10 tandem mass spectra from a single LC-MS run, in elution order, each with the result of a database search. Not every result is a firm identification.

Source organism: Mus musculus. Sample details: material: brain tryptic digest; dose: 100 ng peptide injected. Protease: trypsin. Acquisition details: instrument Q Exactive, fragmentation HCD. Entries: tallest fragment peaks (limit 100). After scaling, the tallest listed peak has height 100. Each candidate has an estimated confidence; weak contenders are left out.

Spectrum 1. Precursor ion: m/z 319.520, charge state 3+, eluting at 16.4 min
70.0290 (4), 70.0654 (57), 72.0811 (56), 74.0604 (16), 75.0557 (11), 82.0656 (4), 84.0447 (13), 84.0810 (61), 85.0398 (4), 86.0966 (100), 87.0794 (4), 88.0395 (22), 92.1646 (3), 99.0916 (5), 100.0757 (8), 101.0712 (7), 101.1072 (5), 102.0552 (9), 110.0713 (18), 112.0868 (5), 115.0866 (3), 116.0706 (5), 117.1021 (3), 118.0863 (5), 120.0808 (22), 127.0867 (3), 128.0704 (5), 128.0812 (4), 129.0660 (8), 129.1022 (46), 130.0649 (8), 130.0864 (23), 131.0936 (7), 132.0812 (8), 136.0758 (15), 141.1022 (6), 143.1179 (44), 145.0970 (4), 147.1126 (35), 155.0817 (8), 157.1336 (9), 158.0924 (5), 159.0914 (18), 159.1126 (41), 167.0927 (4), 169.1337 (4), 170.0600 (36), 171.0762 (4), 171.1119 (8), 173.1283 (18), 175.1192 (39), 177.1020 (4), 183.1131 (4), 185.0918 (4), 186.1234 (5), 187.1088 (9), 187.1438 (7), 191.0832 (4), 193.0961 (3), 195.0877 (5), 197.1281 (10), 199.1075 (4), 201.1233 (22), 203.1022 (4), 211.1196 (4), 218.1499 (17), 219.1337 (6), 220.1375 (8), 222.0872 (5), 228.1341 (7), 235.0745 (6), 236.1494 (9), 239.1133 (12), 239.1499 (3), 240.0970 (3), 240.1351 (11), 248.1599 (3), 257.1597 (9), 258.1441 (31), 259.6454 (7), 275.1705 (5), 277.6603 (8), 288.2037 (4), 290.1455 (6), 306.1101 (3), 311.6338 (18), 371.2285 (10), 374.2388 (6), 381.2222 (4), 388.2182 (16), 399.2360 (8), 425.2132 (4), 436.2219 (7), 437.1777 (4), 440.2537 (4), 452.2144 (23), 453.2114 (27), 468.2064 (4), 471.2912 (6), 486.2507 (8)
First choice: KELDPVQK
Assignment confidence: high
Molecular formula: C42H73N11O14
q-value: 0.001
Peak assignments: 147.11 = y1 +K, 74.06 = y1^2+, 275.17 = y2 +Q, 374.24 = y3 +V, 471.29 = y4 +P, 236.15 = y4^2+, 258.14 = b2 +KE, 371.23 = b3 +L, 486.25 = b4 +D, 129.10 = y1-H2O, 130.09 = y1-NH3, 257.16 = y2-H2O, 240.14 = b2-H2O, 101.11 = a1, 70.07 = immonium P, 72.08 = immonium V, 84.04 = immonium E-H2O, 84.08 = immonium K-NH3, 86.10 = immonium L/I, 88.04 = immonium D, 101.07 = immonium Q, 102.06 = immonium E

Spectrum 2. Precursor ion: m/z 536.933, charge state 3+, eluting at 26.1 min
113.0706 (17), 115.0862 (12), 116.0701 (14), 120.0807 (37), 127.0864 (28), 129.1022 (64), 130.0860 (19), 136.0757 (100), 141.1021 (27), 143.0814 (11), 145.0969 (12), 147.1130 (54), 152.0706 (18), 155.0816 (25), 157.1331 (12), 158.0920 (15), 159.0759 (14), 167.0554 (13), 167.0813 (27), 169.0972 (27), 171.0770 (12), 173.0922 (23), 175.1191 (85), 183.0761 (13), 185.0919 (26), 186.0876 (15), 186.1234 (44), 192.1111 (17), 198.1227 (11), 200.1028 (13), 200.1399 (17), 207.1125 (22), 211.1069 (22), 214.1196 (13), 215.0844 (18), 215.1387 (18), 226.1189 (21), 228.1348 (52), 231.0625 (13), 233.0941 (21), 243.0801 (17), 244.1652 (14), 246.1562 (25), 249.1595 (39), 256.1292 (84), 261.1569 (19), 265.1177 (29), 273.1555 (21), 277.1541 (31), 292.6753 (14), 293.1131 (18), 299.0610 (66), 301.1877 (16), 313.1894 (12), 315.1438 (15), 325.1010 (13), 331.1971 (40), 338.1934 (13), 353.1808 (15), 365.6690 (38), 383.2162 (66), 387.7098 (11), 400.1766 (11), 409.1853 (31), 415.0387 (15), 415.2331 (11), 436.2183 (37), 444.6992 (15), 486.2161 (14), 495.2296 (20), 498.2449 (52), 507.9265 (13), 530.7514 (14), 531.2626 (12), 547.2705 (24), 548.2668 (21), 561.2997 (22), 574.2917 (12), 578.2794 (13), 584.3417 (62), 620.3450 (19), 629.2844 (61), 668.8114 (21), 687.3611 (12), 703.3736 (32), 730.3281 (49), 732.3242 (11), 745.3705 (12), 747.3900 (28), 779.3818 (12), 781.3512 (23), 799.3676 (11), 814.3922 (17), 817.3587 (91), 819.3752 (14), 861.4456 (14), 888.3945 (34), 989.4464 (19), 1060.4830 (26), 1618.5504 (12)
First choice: [Carbamidomethyl]-SKYLATASTMDHAR
Assignment confidence: medium
Peak assignments: 175.12 = y1 +R, 246.16 = y2 +A, 383.22 = y3 +H, 192.11 = y3^2+, 498.24 = y4 +D, 629.28 = y5 +M, 315.14 = y5^2+, 730.33 = y6 +T, 365.67 = y6^2+, 817.36 = y7 +S, 409.19 = y7^2+, 888.39 = y8 +A, 444.70 = y8^2+, 989.45 = y9 +T, 495.23 = y9^2+, 1060.48 = y10 +A, 530.75 = y10^2+, 668.81 = y12^2+ +YL, 273.16 = b2 +[Carbamidomethyl]-SK, 436.22 = b3 +Y, 620.35 = b5 +LA, 158.09 = y1-NH3, 400.18 = y7-H2O^2+, 486.22 = y9-H2O^2+, 578.28 = y11-H2O^2+, 256.13 = b2-NH3, 703.37 = b6-H2O, 387.71 = b7-H2O^2+, 861.45 = b8-H2O, 547.27 = b10-H2O^2+, 531.26 = p-NH3^3+, 145.10 = AT-CO internal, 155.08 = AT-H2O internal, 159.08 = AS internal, 173.09 = AT internal, 215.08 = TM-H2O internal, 233.09 = TM internal, 249.16 = YL-CO internal, 277.15 = YL internal, 136.08 = immonium Y

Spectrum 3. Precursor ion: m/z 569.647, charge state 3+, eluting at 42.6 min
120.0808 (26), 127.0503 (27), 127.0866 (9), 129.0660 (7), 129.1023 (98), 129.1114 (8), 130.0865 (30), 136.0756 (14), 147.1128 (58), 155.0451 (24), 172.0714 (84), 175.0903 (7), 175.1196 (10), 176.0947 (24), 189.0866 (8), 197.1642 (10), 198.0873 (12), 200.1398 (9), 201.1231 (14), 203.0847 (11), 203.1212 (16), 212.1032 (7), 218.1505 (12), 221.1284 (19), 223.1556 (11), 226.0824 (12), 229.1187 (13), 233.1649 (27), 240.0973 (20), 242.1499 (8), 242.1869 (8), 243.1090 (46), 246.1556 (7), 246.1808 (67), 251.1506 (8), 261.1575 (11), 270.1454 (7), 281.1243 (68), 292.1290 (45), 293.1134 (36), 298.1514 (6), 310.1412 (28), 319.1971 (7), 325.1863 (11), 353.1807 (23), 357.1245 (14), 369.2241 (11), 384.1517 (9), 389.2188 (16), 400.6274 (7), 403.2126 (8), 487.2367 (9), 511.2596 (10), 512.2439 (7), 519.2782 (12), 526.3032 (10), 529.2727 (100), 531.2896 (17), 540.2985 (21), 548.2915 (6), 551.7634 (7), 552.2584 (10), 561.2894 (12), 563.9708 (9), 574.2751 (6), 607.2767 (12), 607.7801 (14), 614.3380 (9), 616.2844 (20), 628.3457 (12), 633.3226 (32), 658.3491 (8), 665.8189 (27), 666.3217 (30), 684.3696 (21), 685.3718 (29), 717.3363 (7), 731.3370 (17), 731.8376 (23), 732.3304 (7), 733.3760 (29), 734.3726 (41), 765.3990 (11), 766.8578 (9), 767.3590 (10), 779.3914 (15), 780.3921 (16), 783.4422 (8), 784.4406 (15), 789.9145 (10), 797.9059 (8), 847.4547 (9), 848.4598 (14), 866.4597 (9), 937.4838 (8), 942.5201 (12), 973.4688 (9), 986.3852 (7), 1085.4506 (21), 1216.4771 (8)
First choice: KIGSLDNITHVPGGGNK
Assignment confidence: high
Molecular formula: C73H123N23O24
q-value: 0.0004
Peak assignments: 147.11 = y1 +K, 261.16 = y2 +N, 529.27 = y6, 628.35 = y7 +V, 765.40 = y8 +H, 866.46 = y9 +T, 733.38 = y15^2+, 789.91 = y16^2+ +I, 242.19 = b2 +KI, 942.52 = b9, 540.30 = b10^2+ +H, 129.10 = y1-H2O, 130.09 = y1-NH3, 512.24 = y6-NH3, 531.29 = b10-H2O^2+, 658.35 = b13-NH3^2+, 563.97 = p-NH3^3+

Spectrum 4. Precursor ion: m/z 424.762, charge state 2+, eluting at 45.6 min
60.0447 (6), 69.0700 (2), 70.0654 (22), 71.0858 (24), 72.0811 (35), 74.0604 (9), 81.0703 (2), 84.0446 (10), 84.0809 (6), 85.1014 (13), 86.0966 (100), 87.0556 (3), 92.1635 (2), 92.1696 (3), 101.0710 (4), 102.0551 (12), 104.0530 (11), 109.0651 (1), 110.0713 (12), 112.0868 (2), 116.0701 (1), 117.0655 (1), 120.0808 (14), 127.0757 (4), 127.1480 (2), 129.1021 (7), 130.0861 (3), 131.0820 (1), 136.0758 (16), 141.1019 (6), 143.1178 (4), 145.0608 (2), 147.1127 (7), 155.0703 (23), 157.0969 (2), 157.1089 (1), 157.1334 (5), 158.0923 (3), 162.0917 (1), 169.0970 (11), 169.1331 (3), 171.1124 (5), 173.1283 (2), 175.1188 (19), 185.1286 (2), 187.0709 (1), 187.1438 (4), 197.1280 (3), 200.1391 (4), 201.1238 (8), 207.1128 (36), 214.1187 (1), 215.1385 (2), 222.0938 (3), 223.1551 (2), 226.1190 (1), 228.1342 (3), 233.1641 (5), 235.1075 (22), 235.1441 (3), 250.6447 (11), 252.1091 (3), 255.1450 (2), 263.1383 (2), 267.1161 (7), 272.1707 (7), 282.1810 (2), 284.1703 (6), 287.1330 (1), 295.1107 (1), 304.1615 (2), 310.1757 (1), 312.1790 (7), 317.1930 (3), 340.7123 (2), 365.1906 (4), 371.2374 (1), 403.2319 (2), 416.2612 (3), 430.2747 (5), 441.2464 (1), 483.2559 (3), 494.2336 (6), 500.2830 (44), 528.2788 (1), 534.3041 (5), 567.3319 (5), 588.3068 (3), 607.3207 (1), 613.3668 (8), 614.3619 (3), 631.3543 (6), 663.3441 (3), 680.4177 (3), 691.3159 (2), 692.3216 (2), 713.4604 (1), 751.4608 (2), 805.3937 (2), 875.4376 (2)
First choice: PALHIAAR
Assignment confidence: medium
Peak assignments: 175.12 = y1 +R, 317.19 = y3 +AA, 430.27 = y4 +I, 567.33 = y5 +H, 284.17 = y5^2+, 680.42 = y6 +L, 340.71 = y6^2+, 751.46 = y7 +A, 169.10 = b2 +PA, 282.18 = b3 +L, 157.11 = y1-H2O, 158.09 = y1-NH3, 141.10 = a2, 70.07 = immonium P, 86.10 = immonium L/I, 110.07 = immonium H, 112.09 = immonium R-NH3

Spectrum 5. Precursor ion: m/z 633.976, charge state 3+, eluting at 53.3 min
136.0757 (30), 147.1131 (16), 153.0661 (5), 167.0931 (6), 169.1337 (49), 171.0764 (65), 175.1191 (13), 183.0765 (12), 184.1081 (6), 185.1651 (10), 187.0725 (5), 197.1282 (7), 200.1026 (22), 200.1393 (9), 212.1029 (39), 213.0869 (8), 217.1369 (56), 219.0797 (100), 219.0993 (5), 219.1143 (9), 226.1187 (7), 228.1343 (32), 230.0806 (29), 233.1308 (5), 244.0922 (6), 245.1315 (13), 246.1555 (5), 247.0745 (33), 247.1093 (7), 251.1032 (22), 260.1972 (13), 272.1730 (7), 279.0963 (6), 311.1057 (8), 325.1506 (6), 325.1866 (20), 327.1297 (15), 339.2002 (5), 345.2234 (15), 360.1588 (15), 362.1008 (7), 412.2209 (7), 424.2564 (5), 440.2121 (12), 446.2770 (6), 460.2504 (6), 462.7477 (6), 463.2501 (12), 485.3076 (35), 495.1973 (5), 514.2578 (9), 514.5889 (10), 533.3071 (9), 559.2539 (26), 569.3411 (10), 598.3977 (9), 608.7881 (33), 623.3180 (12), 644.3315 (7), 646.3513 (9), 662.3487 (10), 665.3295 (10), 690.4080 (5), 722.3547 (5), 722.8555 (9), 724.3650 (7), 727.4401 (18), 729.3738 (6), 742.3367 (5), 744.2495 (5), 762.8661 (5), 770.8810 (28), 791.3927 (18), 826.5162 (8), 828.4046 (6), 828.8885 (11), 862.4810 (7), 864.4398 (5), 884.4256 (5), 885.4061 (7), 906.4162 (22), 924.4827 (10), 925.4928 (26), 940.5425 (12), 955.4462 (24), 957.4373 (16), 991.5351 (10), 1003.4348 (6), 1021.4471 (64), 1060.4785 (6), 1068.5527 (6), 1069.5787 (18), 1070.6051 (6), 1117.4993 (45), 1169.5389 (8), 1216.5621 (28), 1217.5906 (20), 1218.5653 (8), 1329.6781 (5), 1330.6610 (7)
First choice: IMDPNIVGNEH[Carbamidomethyl]YDVAR
Assignment confidence: medium
Peak assignments: 175.12 = y1 +R, 246.16 = y2 +A, 345.22 = y3 +V, 460.25 = y4 +D, 623.32 = y5 +Y, 1060.48 = y8 +NEH[Carbamidomethyl], 1117.50 = y9 +G, 559.25 = y9^2+, 1216.56 = y10 +V, 608.79 = y10^2+, 665.33 = y11^2+ +I, 722.35 = y12^2+ +N, 770.88 = y13^2+ +P, 514.26 = y13^3+, 245.13 = b2 +IM, 360.16 = b3 +D, 885.41 = y15-NH3^2+, 217.14 = a2, 325.19 = PNI internal, 327.13 = DPN internal, 424.26 = PNIV internal, 440.21 = DPNI internal, 495.20 = GNEH[Carbamidomethyl] internal, 136.08 = immonium Y, 514.59 = y13^3+ M+1, 722.86 = y12^2+ M+1

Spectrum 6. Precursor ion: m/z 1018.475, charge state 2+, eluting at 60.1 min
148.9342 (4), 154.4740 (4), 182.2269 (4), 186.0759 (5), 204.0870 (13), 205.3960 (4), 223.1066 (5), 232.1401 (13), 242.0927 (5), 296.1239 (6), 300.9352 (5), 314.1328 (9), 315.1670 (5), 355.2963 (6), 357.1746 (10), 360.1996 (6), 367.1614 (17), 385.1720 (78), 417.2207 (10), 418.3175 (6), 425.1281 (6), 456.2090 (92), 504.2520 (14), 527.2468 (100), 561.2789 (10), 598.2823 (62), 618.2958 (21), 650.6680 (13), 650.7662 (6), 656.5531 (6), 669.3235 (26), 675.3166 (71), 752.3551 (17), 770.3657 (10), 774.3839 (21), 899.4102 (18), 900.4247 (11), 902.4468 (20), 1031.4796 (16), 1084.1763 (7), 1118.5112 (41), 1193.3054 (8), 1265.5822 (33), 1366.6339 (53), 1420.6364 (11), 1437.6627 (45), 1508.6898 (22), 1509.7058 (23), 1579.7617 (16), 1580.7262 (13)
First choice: unidentified

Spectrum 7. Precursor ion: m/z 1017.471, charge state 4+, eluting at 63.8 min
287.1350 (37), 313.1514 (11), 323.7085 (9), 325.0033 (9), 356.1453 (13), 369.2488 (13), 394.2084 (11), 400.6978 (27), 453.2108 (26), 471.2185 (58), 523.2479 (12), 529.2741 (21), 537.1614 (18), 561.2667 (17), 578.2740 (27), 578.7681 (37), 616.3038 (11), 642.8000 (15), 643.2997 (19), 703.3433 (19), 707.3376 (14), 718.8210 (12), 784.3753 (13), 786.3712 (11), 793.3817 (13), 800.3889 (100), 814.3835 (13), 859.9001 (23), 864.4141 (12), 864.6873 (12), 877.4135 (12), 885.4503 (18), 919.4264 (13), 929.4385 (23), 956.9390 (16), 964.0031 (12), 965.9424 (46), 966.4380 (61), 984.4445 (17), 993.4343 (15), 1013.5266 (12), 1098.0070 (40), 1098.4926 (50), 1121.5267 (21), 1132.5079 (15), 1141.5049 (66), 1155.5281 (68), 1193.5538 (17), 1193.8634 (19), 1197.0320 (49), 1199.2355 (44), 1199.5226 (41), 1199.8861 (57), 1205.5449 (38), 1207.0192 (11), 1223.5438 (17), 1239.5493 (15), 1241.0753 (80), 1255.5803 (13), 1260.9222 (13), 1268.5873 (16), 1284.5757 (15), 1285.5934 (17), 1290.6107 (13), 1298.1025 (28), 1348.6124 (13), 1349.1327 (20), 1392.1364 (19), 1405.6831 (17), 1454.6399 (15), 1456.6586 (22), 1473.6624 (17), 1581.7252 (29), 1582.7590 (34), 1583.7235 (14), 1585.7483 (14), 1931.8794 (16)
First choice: ASQPSPPAQEAGYSTLAQSYTPDHPSELPEEPSSPQER as its M+1 isotope
Assignment confidence: medium
Other contenders: ASQPSPPAQEAGYSTLAQ[Deamidated]SYTPDHPSELPEEPSSPQER (very low)
The 1 Da shift has two readings: isotope or deamidation.
Peak assignments, taking the likeliest candidate: 529.27 = y4, 616.30 = y5 +S, 703.34 = y6 +S, 800.39 = y7 +P, 400.70 = y7^2+, 929.44 = y8 +E, 1155.53 = y10 +PE, 578.27 = y10^2+, 1268.59 = y11 +L, 1581.73 = y14 +PSE, 859.90 = y15^2+ +H, 965.94 = y17^2+ +PD, 1098.01 = y19^2+ +YT, 1141.50 = y20^2+ +S, 1205.54 = y21^2+ +Q, 1241.08 = y22^2+ +A, 1199.24 = y33^3+, 287.14 = b3 +ASQ, 471.22 = b5 +PS, 864.41 = b9, 1121.53 = b12 +EAG, 1284.58 = b13 +Y, 1585.75 = b16 +STL, 956.94 = y17-H2O^2+, 1132.51 = y20-H2O^2+, 1197.03 = y21-NH3^2+, 453.21 = b5-H2O, 1454.64 = b15-H2O, 313.15 = SQP internal, 356.15 = PEE internal, 394.21 = PPAQ internal, 523.25 = PPAQE internal, 966.44 = y17^2+ M+1

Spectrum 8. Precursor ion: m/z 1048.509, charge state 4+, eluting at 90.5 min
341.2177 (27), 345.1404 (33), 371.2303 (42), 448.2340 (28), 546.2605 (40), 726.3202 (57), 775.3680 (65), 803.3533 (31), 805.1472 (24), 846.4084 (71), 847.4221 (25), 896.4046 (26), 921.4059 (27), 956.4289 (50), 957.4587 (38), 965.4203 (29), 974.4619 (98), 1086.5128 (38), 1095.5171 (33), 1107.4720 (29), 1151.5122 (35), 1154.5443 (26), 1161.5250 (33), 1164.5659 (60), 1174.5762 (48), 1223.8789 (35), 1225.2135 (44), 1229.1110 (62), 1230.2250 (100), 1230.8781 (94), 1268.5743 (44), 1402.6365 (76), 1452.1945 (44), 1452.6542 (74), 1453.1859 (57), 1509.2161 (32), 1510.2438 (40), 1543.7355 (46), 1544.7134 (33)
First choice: LNLFTTDEEEEHAALSRPEELSYEVISIQATQDQQR as its M+1 isotope
Assignment confidence: very low
Peak assignments: 546.26 = y4, 775.37 = y6 +TQ, 846.41 = y7 +A, 974.46 = y8 +Q, 1174.58 = y10 +SI, 341.22 = b3 +LNL, 1402.64 = b24^2+, 1452.19 = b25^2+ +V, 1543.74 = b27-NH3^2+, 345.14 = TQD internal

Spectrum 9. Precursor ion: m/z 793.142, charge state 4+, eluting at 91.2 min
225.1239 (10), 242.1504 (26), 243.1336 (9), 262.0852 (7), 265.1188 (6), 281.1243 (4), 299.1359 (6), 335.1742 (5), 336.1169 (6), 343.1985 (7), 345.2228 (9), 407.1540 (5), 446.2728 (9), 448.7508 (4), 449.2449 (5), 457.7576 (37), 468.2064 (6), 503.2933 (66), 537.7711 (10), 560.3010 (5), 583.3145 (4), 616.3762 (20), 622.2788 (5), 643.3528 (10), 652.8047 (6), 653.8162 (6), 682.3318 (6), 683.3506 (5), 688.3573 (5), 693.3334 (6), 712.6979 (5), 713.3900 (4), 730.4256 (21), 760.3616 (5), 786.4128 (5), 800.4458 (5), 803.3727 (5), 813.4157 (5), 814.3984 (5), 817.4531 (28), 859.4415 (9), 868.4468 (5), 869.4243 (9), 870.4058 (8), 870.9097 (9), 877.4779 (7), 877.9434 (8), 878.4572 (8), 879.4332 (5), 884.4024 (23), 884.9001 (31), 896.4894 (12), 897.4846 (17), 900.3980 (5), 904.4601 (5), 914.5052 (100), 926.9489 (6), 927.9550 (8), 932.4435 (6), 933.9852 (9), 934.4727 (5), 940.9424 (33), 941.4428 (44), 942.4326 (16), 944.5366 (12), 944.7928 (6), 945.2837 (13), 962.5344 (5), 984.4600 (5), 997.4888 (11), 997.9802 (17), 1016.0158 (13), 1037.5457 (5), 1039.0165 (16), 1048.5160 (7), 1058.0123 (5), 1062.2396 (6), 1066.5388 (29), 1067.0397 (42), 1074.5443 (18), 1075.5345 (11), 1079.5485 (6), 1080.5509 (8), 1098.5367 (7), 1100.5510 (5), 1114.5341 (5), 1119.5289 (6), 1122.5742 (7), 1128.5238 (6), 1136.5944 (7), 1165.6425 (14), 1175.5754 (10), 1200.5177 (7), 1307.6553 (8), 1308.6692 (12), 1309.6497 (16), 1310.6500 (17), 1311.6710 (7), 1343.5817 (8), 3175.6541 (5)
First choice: SKNYEFMWNPHLGYILTC[Carbamidomethyl]PSNLGTGLR as its M+1 isotope
Assignment confidence: very low
Other contenders: SKNYEFMWN[Deamidated]PHLGYILTC[Carbamidomethyl]PSNLGTGLR (very low)
The 1 Da shift has two readings: isotope or deamidation.
Peak assignments, taking the likeliest candidate: 345.22 = y3 +GLR, 446.27 = y4 +T, 503.29 = y5 +G, 616.38 = y6 +L, 730.43 = y7 +N, 817.45 = y8 +S, 914.51 = y9 +P, 457.76 = y9^2+, 1074.54 = y10 +C[Carbamidomethyl], 537.77 = y10^2+, 1175.58 = y11 +T, 622.28 = b5, 900.40 = b7 +FM, 1200.52 = b9 +WN, 884.40 = b14^2+, 940.94 = b15^2+ +I, 997.49 = b16^2+ +L, 713.39 = y7-NH3, 896.49 = y9-H2O, 897.48 = y9-NH3, 448.75 = y9-H2O^2+, 449.24 = y9-NH3^2+, 859.44 = y16-NH3^2+, 932.44 = b15-NH3^2+, 1039.02 = b17-H2O^2+, 262.09 = TC[Carbamidomethyl] internal, 281.12 = PSN-H2O internal, 299.14 = PSN internal, 407.15 = NYE internal, 884.90 = b14^2+ M+1, 941.44 = b15^2+ M+1

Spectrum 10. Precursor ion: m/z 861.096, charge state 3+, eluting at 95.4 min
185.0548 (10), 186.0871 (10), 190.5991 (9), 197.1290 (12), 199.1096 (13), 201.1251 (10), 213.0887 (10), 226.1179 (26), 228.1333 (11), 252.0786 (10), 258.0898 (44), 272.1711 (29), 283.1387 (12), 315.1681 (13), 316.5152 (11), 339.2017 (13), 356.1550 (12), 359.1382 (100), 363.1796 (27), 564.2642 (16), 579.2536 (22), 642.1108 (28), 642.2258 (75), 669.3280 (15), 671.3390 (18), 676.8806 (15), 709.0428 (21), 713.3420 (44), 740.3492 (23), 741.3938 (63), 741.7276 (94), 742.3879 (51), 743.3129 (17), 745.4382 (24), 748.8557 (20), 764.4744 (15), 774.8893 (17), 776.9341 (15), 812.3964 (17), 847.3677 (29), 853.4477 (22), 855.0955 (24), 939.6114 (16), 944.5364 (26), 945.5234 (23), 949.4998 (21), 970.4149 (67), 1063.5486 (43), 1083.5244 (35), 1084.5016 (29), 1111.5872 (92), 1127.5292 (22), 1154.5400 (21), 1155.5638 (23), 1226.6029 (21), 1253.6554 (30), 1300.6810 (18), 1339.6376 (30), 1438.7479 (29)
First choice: C[Carbamidomethyl]PTPPMMTLISVGGQHQ[Deamidated]GVFGLPR
Assignment confidence: low
Other contenders: C[Carbamidomethyl]PTPPMMTLISVGGQ[Deamidated]HQGVFGLPR (very low)
The peaks do not settle the modification site.
Peak assignments, taking the likeliest candidate: 272.17 = y2 +PR, 745.44 = y7, 1253.66 = y12, 949.50 = y18^2+, 1063.55 = y20^2+ +PM, 258.09 = b2 +C[Carbamidomethyl]P, 359.14 = b3 +T, 1155.56 = b22^2+, 855.10 = p-H2O^3+